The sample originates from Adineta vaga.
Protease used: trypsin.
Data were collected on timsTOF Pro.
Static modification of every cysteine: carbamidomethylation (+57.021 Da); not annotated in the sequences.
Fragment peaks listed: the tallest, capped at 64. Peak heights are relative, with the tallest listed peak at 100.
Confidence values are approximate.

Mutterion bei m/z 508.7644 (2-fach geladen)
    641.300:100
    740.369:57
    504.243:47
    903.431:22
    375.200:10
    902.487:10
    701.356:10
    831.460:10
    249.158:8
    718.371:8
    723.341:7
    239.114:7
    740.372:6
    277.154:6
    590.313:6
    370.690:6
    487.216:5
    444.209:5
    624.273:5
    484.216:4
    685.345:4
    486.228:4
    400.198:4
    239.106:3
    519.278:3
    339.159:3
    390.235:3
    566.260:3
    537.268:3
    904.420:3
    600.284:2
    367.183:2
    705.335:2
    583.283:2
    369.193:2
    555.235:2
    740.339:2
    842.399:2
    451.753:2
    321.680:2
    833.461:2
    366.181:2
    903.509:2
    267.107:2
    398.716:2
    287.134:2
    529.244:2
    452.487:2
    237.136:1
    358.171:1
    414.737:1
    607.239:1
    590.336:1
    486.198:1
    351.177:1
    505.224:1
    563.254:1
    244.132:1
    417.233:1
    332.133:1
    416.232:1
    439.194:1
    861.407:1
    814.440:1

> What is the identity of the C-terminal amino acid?
Arginine, symbol R.

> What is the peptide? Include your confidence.
LYVHEAER
Chance of being right: 0.99

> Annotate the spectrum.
[(237.136, "int(VH)"), (239.114, "int(HE-28)"), (249.158, "a2"), (267.107, "int(HE)"), (277.154, "b2"), (287.134, "y2-17"), (358.171, "y3-17"), (370.690, "y6^2+"), (375.200, "y3"), (400.198, "int(YVH)"), (486.228, "y4-18"), (487.216, "y4-17"), (504.243, "y4"), (529.244, "int(YVHE)"), (624.273, "y5-17"), (641.300, "y5"), (723.341, "y6-17"), (740.369, "y6"), (842.399, "b7"), (903.431, "y7")]

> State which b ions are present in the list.
b2 and b7.

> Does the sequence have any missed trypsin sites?
It has none.

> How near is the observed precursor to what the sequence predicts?
The theoretical m/z is 508.7616, which gives an error of +5.5 ppm.